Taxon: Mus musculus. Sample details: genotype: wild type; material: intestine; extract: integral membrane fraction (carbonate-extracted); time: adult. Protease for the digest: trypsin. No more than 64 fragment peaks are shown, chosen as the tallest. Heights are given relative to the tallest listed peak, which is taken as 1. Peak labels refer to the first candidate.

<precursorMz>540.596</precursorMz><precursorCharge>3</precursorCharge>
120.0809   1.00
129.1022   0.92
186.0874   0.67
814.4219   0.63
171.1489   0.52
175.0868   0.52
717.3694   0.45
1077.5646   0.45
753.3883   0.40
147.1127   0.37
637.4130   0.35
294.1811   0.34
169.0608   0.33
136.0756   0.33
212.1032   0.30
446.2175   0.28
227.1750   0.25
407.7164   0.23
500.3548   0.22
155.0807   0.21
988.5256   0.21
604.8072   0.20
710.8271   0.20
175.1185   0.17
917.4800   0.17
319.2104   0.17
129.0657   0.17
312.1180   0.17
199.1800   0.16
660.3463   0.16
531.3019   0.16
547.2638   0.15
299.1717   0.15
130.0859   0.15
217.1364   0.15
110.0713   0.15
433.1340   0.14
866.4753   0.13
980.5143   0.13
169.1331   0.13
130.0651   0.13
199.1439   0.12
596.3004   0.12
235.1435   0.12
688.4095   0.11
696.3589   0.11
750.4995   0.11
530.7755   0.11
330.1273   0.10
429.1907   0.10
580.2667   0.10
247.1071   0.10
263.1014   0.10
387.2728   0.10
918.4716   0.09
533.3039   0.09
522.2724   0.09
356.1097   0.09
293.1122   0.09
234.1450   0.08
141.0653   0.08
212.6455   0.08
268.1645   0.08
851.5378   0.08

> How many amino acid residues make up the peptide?
A total of 14 residues.

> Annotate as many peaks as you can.
136.0756: imm. Y
175.0868: y2^2
175.1185: y1
235.1435: a2
268.1645: internal AVP
407.7164: y7^2
429.1907: y3-NH3
446.2175: y3
547.2638: y4
660.3463: y5
717.3694: y6
814.4219: y7

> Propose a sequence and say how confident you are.
VYEEDAVPGLTPC(pam)R
Probability: 90%

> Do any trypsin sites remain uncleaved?
Zero missed sites.